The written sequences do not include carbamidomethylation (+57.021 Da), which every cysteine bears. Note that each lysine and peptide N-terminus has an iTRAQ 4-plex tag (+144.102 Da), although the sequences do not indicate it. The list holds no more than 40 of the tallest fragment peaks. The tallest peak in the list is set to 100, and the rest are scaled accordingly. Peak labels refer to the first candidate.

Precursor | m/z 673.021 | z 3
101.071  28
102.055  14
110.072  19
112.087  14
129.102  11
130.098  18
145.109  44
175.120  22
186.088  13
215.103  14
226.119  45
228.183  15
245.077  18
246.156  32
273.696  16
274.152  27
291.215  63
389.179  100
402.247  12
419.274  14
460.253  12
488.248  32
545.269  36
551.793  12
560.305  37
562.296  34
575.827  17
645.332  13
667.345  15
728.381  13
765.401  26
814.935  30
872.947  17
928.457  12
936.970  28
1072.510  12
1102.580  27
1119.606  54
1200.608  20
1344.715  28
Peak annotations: 101.071: imm. Q, 102.055: imm. E, 112.087: imm. R-NH3, 145.109: whole tag, 186.088: internal GQ, 215.103: internal DV, 226.119: internal QP, 246.156: a1, 274.152: b1, 291.215: y1, 389.179: b2, 402.247: y2-NH3, 419.274: y2, 460.253: a3, 488.248: b3, 545.269: b4, 551.793: y8-NH3 2+, 560.305: y8 2+, 667.345: precursor-NH3 3+, 728.381: y11-NH3 2+, 765.401: y12 2+, 814.935: y13 2+, 1102.580: y8-NH3, 1119.606: y8, 1344.715: y10
Peptide matches:
#1 EDVGQPQPGRENFQK, strong
Modified residues: only the fixed ones | Calculated monoisotopic mass: 2016.0268 Da | Explained intensity: 73% | Bonds covered: 8 of 14 | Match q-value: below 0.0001 | Order not fixed by the main ion series: P6-Q7, P8-F13

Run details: Taxon: Mus musculus. Recorded for this sample: material: primary astrocytes; extract: singly phosphorylated peptides; fraction: 2. The proteins had been digested by trypsin. The measurements were made on Q Exactive.